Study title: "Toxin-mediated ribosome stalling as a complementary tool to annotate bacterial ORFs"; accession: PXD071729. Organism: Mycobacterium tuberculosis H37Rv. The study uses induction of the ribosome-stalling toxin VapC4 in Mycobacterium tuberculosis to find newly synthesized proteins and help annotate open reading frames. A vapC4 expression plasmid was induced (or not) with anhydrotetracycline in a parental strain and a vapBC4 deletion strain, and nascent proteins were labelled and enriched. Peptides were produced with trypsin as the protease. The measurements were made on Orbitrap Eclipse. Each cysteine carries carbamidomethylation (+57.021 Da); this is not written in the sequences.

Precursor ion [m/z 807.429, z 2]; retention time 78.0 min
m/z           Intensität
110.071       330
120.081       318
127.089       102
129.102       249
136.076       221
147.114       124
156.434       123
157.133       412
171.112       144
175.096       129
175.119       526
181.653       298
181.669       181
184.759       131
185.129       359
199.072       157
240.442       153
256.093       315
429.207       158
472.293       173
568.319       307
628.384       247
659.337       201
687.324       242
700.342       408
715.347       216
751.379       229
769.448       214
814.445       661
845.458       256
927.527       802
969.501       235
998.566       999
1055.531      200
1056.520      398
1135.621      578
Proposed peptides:
  IAMYHALGEGVSPIR - 99%
Mods: none | Calculated mass: 1612.8395 Da | Matched intensity: 57% | Bond coverage: 8 of 14 | From protein: NAD(P)H dehydrogenase (quinone) (lpdA, P9WHH7) | Position in protein: 334-348 | Organism: Mycobacterium tuberculosis | Precursor neutral mass: 1612.843 Da | Order not fixed by the main ion series: I1-A2, M3-Y4, G8-E9, G10-V11, S12-I14
Peak annotations:
110.07	imm(H)
136.08	imm(Y)
157.13	a2
171.11	internal-LG
175.12	y1
185.13	b2
472.29	y4
568.32	y11^2+
628.38	y6
659.34	a6
687.32	b6
814.45	y8
927.53	y9
998.57	y10
1135.62	y11